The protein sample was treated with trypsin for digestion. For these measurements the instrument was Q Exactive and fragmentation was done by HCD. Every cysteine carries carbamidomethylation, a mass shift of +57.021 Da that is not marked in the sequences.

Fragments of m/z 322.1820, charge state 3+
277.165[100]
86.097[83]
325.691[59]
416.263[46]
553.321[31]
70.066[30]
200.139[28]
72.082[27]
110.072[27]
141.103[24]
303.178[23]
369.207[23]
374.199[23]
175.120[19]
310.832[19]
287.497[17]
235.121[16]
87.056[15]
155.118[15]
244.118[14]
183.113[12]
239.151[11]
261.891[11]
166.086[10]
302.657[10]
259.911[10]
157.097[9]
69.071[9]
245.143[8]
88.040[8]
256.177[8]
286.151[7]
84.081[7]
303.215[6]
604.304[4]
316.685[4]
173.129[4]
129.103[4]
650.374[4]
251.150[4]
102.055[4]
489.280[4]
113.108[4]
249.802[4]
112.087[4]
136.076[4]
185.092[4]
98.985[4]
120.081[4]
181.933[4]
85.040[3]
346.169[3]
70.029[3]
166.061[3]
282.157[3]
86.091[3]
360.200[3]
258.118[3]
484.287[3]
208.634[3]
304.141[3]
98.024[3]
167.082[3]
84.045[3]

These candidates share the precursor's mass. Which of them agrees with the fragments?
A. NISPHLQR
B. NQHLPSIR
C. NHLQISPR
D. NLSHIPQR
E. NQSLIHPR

Candidate A. In terms of matched b and y ions, the counts are 9 for A, 1 for B, 1 for C, 5 for D and 1 for E.

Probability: 99%
Peak annotations: 175.120 is y1, 303.178 is y2, 416.263 is y3, 208.634 is y3(2+), 553.321 is y4, 277.165 is y4(2+), 650.374 is y5, 325.691 is y5(2+), 369.207 is y6(2+), 286.151 is y2-NH3, 360.200 is y6-H2O(2+), 87.056 is a1, 200.139 is a2, 157.097 is int(SP-CO), 167.082 is int(SP-H2O), 185.092 is int(SP), 235.121 is int(PH), 251.150 is int(HL), 70.066 is Imm-P, 84.045 is Imm-Q-NH3, 86.097 is Imm-L/I, 110.072 is Imm-H, 112.087 is Imm-R-NH3